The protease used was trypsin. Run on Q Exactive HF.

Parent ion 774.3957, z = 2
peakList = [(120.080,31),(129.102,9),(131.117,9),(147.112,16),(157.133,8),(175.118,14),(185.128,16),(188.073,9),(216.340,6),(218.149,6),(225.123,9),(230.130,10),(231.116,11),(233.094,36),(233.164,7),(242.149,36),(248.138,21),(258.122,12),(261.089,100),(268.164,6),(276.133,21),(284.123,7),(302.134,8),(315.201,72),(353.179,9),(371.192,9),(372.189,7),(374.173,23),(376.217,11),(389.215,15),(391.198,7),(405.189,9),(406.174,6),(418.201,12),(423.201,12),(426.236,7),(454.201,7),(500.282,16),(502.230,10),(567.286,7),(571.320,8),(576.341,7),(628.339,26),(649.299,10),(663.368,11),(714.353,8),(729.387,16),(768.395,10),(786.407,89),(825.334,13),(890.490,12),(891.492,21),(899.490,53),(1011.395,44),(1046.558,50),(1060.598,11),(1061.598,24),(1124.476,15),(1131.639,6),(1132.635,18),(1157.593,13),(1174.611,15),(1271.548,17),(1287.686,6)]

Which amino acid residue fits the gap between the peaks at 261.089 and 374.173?
Observed 113.084, residue mass 113.084, matched to leucine or isoleucine (L/I).

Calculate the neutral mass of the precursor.
A neutral mass of 1546.777 Da follows from (m/z − 1.00728) × 2.

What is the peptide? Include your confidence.
MEIQFLGTGAGQPAK - high, 99%

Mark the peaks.
imm F (120.080), y1-H2O (129.102), y1 (147.112), y2 (218.149), a2 (233.094), internal IQ (242.149), internal QF-CO (248.138), b2 (261.089), internal QF (276.133), y3 (315.201), internal EIQ-H2O (353.179), internal EIQ (371.192), b3 (374.173), internal IQF (389.215), y4-NH3 (426.236), y5 (500.282), b4 (502.230), y6 (571.320), y7 (628.339), b5 (649.299), y8 (729.387), y9-H2O (768.395), y9 (786.407), y10 (899.490), y11 (1046.558), y12-NH3 (1157.593), y12 (1174.611)
Apparently also in the isolation window: IATEAGINLSSLTQK, 2+, precursor 773.43. Ions: b2 (185.128), y3 (376.217), y6 (663.368), y8 (890.490), y10 (1060.598), y11 (1131.639)